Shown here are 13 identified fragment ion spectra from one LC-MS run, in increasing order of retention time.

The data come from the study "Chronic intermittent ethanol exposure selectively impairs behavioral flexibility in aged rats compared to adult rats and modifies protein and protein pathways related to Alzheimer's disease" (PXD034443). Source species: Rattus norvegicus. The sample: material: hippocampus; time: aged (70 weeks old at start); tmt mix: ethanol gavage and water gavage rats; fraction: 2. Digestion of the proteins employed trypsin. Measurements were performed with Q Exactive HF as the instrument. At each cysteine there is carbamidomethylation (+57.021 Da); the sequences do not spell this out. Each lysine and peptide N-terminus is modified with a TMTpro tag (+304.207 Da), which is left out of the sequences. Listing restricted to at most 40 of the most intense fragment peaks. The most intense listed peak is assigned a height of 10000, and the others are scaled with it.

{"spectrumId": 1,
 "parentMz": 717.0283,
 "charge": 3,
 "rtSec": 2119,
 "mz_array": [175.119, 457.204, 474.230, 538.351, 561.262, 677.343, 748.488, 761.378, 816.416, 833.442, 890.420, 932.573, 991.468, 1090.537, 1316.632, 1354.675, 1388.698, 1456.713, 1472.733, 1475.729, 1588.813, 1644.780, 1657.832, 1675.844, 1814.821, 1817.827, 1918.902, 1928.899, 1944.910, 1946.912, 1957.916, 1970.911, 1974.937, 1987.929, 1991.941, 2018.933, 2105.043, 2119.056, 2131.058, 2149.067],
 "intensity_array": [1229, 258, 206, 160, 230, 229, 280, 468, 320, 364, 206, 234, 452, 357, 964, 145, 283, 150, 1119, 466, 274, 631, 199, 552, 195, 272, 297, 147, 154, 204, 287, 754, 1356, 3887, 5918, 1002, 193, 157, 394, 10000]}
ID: AEGDRPEVTESISPSDR 99%
Modified residues: only the fixed ones
Theoretical neutral mass: 2148.0619 Da
Mass error: +0.5 ppm
Share of listed intensity explained: 55%
Cleavages seen: 11 of 16
Peak labels:
  175.119 y1
  457.204 y4-NH3
  474.230 y4
  561.262 y5
  677.343 b4
  761.378 y7
  816.416 b5-NH3
  833.442 b5
  890.420 y8
  991.468 y9
  1090.537 y10
  1316.632 y12
  1388.698 b10
  1472.733 y13
  1475.729 b11
  1588.813 b12
  1644.780 y15
  1657.832 b13-H2O
  1675.844 b13
  1957.916 b16-NH3
  2149.067 parent

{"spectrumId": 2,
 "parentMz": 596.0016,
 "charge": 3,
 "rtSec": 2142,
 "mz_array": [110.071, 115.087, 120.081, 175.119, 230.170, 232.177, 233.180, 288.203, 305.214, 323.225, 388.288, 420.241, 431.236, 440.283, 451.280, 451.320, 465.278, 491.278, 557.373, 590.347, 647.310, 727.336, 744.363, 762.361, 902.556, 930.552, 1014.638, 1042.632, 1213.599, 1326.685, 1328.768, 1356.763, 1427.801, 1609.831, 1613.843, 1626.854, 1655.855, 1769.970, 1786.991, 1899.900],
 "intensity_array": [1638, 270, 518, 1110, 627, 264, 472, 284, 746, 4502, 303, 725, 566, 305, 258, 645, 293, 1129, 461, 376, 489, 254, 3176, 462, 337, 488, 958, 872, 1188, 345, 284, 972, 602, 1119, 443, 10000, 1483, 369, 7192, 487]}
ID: RLPGNSLPSEAANR 90%
Modified residues: only the fixed ones
Theoretical neutral mass: 1784.9818 Da
Mass error: +0.7 ppm
Share of listed intensity explained: 19%
Cleavages seen: 5 of 13
Peak labels:
  175.119 y1
  305.214 cleaved tag
  431.236 y4
  465.278 b6^2+
  557.373 b2-NH3
  647.310 y6
  727.336 y7-NH3
  744.363 y7
  1014.638 a7
  1042.632 b7

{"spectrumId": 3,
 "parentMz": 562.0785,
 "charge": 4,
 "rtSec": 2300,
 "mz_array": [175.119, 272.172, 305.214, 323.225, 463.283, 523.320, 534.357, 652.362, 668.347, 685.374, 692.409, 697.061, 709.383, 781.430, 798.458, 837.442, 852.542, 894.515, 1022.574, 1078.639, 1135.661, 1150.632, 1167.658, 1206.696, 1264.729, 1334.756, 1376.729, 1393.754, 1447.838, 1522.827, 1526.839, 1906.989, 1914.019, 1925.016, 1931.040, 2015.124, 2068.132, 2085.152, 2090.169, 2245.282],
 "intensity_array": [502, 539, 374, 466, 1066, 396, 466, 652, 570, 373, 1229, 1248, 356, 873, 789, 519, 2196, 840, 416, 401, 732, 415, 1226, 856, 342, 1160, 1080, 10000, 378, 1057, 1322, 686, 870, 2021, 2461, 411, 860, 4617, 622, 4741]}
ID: KDPEGAQILQERPR 99%
Modified residues: only the fixed ones
Theoretical neutral mass: 2244.2836 Da
Mass error: +0.6 ppm
Share of listed intensity explained: 57%
Cleavages seen: 9 of 13
Peak labels:
  175.119 y1
  272.172 y2
  305.214 cleaved tag
  668.347 y5-NH3
  685.374 y5
  781.430 y6-NH3
  798.458 y6
  852.542 b2
  894.515 y7-NH3
  1022.574 y8-NH3
  1078.639 b4
  1135.661 b5
  1150.632 y10-NH3
  1167.658 y10
  1206.696 b6
  1334.756 b7
  1376.729 y12-NH3
  1393.754 y12
  1447.838 b8
  2245.282 parent

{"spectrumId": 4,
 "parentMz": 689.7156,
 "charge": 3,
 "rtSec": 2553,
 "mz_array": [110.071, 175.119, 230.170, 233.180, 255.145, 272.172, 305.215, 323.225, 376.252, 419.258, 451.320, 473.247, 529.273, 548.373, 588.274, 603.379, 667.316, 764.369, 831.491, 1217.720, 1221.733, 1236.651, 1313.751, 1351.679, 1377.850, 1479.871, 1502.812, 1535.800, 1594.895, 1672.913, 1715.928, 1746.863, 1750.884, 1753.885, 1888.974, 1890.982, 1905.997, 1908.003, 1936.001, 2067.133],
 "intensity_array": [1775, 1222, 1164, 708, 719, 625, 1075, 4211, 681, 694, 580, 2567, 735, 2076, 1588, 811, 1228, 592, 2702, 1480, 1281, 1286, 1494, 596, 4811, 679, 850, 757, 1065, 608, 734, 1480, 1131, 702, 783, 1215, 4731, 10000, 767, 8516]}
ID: NIALDKTDDSNPR 99%
Modified residues: only the fixed ones
Theoretical neutral mass: 2066.1253 Da
Mass error: -0.2 ppm
Share of listed intensity explained: 35%
Cleavages seen: 9 of 12
Peak labels:
  175.119 y1
  255.145 y2-NH3
  272.172 y2
  305.215 cleaved tag
  419.258 b1
  473.247 y4
  588.274 y5
  603.379 b3
  831.491 b5
  1236.651 y8
  1351.679 y9
  1479.871 b8
  1535.800 y11
  1594.895 b9
  2067.133 parent

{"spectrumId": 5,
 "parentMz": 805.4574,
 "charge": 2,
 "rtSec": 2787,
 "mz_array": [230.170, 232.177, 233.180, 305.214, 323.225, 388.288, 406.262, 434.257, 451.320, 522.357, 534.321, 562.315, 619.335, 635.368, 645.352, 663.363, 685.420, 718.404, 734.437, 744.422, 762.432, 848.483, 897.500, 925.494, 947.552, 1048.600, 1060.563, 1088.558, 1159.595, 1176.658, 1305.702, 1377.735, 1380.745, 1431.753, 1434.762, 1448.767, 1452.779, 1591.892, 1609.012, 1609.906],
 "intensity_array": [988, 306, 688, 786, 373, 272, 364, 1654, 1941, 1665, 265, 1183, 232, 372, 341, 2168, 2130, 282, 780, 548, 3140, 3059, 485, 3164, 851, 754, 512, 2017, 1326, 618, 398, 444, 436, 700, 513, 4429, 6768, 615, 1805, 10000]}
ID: EQTVYYAK 99%
Modified residues: only the fixed ones
Theoretical neutral mass: 1608.9009 Da
Mass error: -0.4 ppm
Share of listed intensity explained: 68%
Cleavages seen: 7 of 7
Peak labels:
  305.214 cleaved tag
  406.262 a1
  434.257 b1
  451.320 y1
  522.357 y2
  534.321 a2
  562.315 b2
  635.368 a3
  645.352 b3-H2O
  663.363 b3
  685.420 y3
  734.437 a4
  744.422 b4-H2O
  762.432 b4
  848.483 y4
  897.500 a5
  925.494 b5
  947.552 y5
  1048.600 y6
  1060.563 a6
  1088.558 b6
  1159.595 b7
  1176.658 y7
  1609.906 parent

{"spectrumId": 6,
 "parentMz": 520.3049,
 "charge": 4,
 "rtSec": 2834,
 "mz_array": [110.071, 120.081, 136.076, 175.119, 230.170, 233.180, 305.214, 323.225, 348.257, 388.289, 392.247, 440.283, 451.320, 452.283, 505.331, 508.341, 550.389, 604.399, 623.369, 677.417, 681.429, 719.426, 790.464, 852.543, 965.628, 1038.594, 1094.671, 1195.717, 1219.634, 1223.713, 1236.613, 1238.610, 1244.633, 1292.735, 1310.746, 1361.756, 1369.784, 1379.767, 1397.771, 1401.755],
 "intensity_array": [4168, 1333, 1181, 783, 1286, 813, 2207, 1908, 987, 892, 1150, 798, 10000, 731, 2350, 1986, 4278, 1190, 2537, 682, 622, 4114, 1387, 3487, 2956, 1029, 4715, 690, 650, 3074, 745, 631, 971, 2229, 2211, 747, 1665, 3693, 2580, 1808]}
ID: KDIEESSMVK 99%
Modified residues: only the fixed ones
Theoretical neutral mass: 2077.1911 Da
Mass error: -0.3 ppm
Share of listed intensity explained: 55%
Cleavages seen: 8 of 9
Peak labels:
  305.214 cleaved tag
  451.320 y1
  550.389 y2
  681.429 y3
  852.543 b2
  965.628 b3
  1094.671 b4
  1195.717 a5
  1223.713 b5
  1292.735 b6-H2O
  1310.746 b6
  1369.784 a7
  1379.767 b7-H2O
  1397.771 b7

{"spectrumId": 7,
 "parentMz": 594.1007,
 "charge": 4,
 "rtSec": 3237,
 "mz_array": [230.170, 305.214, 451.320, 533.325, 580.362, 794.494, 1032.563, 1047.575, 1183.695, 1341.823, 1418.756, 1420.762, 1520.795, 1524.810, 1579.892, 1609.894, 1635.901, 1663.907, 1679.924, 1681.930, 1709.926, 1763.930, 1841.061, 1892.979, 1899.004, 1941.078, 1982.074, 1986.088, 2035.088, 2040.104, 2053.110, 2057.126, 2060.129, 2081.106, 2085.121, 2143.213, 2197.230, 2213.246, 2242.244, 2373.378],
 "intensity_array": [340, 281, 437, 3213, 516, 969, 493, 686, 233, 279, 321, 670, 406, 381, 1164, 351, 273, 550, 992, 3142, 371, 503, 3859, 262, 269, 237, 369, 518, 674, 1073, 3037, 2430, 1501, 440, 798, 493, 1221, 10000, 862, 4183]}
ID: LDLRDDKDTIEK 90%
Modified residues: only the fixed ones
Theoretical neutral mass: 2372.3733 Da
Mass error: +0.2 ppm
Share of listed intensity explained: 33%
Cleavages seen: 5 of 11
Peak labels:
  305.214 cleaved tag
  451.320 y1
  533.325 b2
  580.362 y2
  794.494 y4
  1032.563 b6
  1341.823 y6
  1579.892 b8
  1663.907 b9-NH3
  1841.061 y10
  2373.378 parent

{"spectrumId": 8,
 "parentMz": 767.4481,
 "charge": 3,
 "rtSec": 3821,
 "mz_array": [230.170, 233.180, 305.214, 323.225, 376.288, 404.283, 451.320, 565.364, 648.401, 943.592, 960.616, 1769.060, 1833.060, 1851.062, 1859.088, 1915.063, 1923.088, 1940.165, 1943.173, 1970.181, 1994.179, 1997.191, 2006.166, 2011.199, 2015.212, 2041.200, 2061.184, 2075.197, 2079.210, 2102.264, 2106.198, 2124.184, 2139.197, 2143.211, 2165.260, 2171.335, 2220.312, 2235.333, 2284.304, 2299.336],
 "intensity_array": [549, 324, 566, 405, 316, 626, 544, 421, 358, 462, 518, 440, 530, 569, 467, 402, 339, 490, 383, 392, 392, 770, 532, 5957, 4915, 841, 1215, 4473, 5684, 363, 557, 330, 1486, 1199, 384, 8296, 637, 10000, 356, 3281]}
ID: VSVTIRPGM[+15.9949]TLLM[+15.9949]NK 90%
Modified residues: oxidation on M9 and oxidation on M13
Theoretical neutral mass: 2299.3253 Da
Mass error: -1.2 ppm
Share of listed intensity explained: 7%
Cleavages seen: 4 of 14
Peak labels:
  305.214 cleaved tag
  376.288 a1
  404.283 b1
  451.320 y1
  565.364 y2
  648.401 y3-CH4SO
  943.592 b6-NH3
  960.616 b6
  1833.060 y14-CH4SO

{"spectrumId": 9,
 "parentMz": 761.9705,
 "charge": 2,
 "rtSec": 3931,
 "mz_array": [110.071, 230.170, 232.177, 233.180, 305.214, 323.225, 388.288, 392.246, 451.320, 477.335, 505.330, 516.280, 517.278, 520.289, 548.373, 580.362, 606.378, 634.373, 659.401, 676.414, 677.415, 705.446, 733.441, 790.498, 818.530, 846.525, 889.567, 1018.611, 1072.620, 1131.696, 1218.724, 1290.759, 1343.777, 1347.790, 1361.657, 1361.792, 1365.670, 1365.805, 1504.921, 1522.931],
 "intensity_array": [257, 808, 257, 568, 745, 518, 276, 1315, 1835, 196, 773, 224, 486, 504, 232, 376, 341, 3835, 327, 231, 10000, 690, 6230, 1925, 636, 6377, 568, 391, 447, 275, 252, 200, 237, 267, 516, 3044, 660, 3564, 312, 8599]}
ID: SLEVIPEK 99%
Modified residues: only the fixed ones
Theoretical neutral mass: 1521.9263 Da
Mass error: +0.1 ppm
Share of listed intensity explained: 77%
Cleavages seen: 7 of 7
Peak labels:
  305.214 cleaved tag
  392.246 b1
  451.320 y1
  477.335 a2
  505.330 b2
  580.362 y2
  606.378 a3
  634.373 b3
  659.401 y3-H2O
  677.415 y3
  705.446 a4
  733.441 b4
  790.498 y4
  818.530 a5
  846.525 b5
  889.567 y5
  1018.611 y6
  1072.620 b7
  1131.696 y7
  1522.931 parent

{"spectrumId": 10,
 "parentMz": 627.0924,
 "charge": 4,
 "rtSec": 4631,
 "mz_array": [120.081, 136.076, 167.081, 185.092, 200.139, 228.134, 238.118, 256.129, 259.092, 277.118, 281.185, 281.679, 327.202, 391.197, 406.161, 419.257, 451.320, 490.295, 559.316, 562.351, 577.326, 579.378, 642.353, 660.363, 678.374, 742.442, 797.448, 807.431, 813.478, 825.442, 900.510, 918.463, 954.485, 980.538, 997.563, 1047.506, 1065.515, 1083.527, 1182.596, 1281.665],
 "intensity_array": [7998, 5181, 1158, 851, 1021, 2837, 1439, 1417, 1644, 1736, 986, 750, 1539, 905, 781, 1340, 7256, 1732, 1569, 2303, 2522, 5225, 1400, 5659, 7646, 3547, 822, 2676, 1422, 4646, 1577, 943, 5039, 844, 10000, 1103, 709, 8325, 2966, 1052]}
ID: NASTFEEVVQVPSAYQK 99%
Modified residues: only the fixed ones
Theoretical neutral mass: 2504.3408 Da
Mass error: -0.1 ppm
Share of listed intensity explained: 95%
Cleavages seen: 15 of 16
Peak labels:
  120.081 imm. F
  136.076 imm. Y
  167.081 int PS-H2O
  185.092 int PS
  200.139 int VQ-CO
  228.134 int VQ
  238.118 int PSA-H2O
  256.129 int PSA
  259.092 int EE
  277.118 int FE
  281.679 y2-NH3^2+
  327.202 int VVQ
  406.161 int FEE
  419.257 b1
  451.320 y1
  490.295 b2
  559.316 b3-H2O
  562.351 y2-NH3
  577.326 b3
  579.378 y2
  660.363 b4-H2O
  678.374 b4
  742.442 y3
  797.448 a5
  807.431 b5-H2O
  813.478 y4
  825.442 b5
  900.510 y5
  954.485 b6
  980.538 y6-NH3
  997.563 y6
  1065.515 b7-H2O
  1083.527 b7
  1182.596 b8
  1281.665 b9

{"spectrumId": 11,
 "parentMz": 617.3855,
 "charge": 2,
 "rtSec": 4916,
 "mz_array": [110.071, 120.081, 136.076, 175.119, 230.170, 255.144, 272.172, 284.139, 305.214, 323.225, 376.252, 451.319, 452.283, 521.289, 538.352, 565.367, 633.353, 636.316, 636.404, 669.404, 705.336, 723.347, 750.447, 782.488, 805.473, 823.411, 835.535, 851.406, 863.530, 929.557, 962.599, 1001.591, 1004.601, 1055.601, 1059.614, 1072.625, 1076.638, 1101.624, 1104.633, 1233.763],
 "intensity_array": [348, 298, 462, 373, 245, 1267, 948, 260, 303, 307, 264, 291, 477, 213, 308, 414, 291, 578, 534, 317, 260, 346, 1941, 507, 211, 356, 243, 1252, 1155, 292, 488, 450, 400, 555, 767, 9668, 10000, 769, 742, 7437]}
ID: FLANLVPR 99%
Modified residues: only the fixed ones
Theoretical neutral mass: 1232.7566 Da
Mass error: -0.1 ppm
Share of listed intensity explained: 36%
Cleavages seen: 7 of 7
Peak labels:
  120.081 imm. F
  175.119 y1
  255.144 y2-NH3
  272.172 y2
  305.214 cleaved tag
  452.283 b1
  565.367 b2
  636.404 b3
  669.404 y6
  750.447 b4
  782.488 y7
  835.535 a5
  863.530 b5
  962.599 b6
  1233.763 parent

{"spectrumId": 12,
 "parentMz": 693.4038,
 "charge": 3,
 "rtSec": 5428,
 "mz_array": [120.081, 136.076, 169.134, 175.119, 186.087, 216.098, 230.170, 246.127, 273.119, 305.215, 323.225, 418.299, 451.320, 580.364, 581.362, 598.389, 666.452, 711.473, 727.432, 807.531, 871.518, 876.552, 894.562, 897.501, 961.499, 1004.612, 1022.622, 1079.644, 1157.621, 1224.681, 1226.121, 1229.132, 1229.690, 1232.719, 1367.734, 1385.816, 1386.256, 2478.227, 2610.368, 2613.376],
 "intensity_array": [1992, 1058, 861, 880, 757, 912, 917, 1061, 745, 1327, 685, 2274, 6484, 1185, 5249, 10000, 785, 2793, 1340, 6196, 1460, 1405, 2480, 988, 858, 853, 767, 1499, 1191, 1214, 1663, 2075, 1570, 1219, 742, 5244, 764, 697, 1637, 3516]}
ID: LYILSQGQCIFK 99%
Modified residues: only the fixed ones
Theoretical neutral mass: 2077.1891 Da
Mass error: +0.2 ppm
Share of listed intensity explained: 61%
Cleavages seen: 9 of 11
Peak labels:
  120.081 imm. F
  136.076 imm. Y
  186.087 int QG
  216.098 int SQ
  273.119 int SQG
  305.215 cleaved tag
  418.299 b1
  451.320 y1
  581.362 b2
  598.389 y2
  666.452 a3
  711.473 y3
  807.531 b4
  876.552 b5-H2O
  894.562 b5
  1004.612 b6-H2O
  1022.622 b6
  1079.644 b7
  1367.734 b9

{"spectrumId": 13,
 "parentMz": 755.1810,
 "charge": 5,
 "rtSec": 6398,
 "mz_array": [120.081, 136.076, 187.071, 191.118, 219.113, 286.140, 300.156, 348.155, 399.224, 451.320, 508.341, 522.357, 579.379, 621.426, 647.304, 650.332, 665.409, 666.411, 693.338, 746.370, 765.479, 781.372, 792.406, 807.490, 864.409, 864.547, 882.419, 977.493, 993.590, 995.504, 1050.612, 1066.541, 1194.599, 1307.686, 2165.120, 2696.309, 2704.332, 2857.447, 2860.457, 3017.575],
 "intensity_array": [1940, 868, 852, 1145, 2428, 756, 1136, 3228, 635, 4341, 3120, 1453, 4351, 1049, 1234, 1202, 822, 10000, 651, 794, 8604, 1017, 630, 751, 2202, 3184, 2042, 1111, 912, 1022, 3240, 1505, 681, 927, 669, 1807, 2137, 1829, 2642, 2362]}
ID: SEEMTLAQLFLQSEAAYCCVSELGELGK 90%
Modified residues: only the fixed ones
Theoretical neutral mass: 3770.8702 Da
Mass error: -0.4 ppm
Share of listed intensity explained: 31%
Cleavages seen: 11 of 27
Peak labels:
  120.081 imm. F
  136.076 imm. Y
  300.156 int ELG
  451.320 y1
  508.341 y2
  621.426 y3
  650.332 b3
  781.372 b4
  807.490 y5
  864.409 b5-H2O
  882.419 b5
  977.493 b6-H2O
  995.504 b6
  1066.541 b7
  1194.599 b8
  1307.686 b9